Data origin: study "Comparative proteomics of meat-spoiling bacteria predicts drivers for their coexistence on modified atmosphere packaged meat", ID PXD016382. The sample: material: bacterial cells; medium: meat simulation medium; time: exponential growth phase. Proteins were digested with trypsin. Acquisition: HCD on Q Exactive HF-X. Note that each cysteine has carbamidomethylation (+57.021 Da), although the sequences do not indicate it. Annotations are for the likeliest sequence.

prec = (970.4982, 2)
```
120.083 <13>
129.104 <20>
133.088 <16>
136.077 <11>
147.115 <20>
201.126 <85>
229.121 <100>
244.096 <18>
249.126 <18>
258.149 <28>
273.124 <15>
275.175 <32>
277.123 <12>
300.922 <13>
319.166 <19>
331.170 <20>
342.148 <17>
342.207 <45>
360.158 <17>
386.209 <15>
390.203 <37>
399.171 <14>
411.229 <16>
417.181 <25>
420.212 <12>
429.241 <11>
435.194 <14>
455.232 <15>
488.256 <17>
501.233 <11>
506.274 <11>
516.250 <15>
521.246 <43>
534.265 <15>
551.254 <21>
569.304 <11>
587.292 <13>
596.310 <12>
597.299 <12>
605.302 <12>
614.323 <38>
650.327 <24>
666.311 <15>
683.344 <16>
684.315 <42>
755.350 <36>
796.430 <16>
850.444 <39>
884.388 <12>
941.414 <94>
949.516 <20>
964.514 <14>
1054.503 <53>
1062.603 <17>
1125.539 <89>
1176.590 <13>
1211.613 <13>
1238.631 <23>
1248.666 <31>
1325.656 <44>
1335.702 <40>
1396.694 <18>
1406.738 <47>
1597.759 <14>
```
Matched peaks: 147.115 y1 +K | 319.166 y3 +GD | 420.212 y4 +T | 551.254 y5 +M | 650.327 y6 +V | 850.444 y8 +SI | 949.516 y9 +V | 1062.603 y10 +L | 1248.666 y12 +GE | 1335.702 y13 +S | 1406.738 y14 +A | 277.123 b2 +EF | 435.194 b4 +TG | 534.265 b5 +V | 605.302 b6 +A | 129.104 y1-H2O | 360.158 b3-H2O | 417.181 b4-H2O | 516.250 b5-H2O | 587.292 b6-H2O | 249.126 a2 | 258.149 int TGV | 120.083 F immonium
Call: EFTGVASGELVSIVMTGDK, high, 99%
Calculated monoisotopic mass: 1938.9608 Da | Backbone bonds with an ion: 13 of 18 | Protein's organism: Carnobacterium divergens | Observed mass: 1938.982 Da
Apparently also in the isolation window: DILSNASIALGEAYMDQK (2+, m/z 969.98): 229.121 b2 | 275.175 y2 | 342.207 b3 | 390.203 y3 | 429.241 b4 | 521.246 y4 | 614.323 b6 | 684.315 y5 | 755.350 y6 | 884.388 y7 | 941.414 y8 | 1054.503 y9 | 1125.539 y10 | 1238.631 y11 | 1325.656 y12 | 1396.694 y13